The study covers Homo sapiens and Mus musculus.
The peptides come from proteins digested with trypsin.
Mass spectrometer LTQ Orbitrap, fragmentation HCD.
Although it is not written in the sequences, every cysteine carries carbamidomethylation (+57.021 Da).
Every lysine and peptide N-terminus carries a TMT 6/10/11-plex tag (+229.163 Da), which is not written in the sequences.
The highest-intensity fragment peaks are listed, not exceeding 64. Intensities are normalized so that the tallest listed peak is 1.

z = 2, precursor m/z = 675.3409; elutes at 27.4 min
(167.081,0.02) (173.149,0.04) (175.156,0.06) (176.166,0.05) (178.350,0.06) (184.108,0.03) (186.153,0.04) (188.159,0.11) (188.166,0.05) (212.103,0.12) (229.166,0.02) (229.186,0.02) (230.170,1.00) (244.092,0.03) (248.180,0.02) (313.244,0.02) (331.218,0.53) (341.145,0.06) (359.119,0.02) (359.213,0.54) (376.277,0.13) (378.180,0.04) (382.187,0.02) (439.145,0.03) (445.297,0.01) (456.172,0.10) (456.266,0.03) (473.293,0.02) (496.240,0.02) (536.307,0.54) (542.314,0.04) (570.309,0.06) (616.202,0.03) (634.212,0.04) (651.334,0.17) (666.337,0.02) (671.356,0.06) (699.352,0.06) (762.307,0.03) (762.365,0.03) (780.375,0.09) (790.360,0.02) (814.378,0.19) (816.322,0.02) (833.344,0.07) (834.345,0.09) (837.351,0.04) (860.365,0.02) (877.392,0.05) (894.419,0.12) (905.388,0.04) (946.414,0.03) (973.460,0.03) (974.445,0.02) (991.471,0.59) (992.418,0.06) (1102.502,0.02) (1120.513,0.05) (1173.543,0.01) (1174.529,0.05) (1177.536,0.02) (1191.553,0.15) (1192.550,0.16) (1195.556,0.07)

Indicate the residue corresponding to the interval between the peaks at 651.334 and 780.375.
The gap is 129.041, which matches glutamate (E), residue mass 129.043.

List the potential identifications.
EPNEDCK
Probability: 99%
Alternatives: none in contention

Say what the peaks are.
int(PN-28) (184.108) | int(PN) (212.103) | cleaved tag (230.170) | int(NE) (244.092) | a1 (331.218) | int(PNE) (341.145) | int(NED) (359.119) | b1 (359.213) | y1 (376.277) | int(PNED) (456.172) | b2 (456.266) | y6^2+ (496.240) | y2 (536.307) | a3 (542.314) | b3 (570.309) | int(PNEDC) (616.202) | y3 (651.334) | parent-18^2+ (666.337) | a4 (671.356) | b4 (699.352) | y4-18 (762.365) | y4 (780.375) | b5 (814.378) | y5-17 (877.392) | y5 (894.419) | y6-18 (973.460) | y6-17 (974.445) | y6 (991.471)

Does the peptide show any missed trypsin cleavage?
Count: 0.